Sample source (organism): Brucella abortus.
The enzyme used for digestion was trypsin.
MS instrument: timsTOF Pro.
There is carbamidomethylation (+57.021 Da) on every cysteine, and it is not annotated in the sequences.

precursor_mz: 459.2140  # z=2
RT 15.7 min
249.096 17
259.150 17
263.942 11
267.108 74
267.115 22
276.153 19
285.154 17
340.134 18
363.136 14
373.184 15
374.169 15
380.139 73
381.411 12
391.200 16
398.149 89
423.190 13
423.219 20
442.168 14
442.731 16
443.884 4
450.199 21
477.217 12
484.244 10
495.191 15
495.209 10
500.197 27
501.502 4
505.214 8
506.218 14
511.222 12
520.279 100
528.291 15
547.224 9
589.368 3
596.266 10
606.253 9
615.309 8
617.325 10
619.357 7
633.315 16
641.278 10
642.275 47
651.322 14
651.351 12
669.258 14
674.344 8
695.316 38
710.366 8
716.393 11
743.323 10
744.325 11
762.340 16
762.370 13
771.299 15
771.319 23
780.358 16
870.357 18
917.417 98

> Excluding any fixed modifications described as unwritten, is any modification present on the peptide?
Modifications to report: none.

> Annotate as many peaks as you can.
276.153 y2 +EK; 423.219 y3 +F; 520.279 y4 +P; 651.322 y5 +M; 780.358 y6 +E; 267.108 b2 +HE; 398.149 b3 +M; 495.209 b4 +P; 642.275 b5 +F; 771.319 b6 +E; 633.315 y5-18; 762.340 y6-18; 249.096 b2-18; 380.139 b3-18; 743.323 a6; 450.199 parent-18(2+); 917.417 parent; 374.169 int PFE; 505.214 int EMPF

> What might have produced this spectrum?
HEMPFEK
Estimated confidence: 99%
Runners-up: nothing close

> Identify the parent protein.
Glutamate--tRNA ligase 1 (gltX1, Q57DB3), residues 325 to 331.

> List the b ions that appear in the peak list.
b2, b3, b4, b5 and b6.

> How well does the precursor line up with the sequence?
The mass error is +2.4 ppm, as the calculated m/z is 459.2129.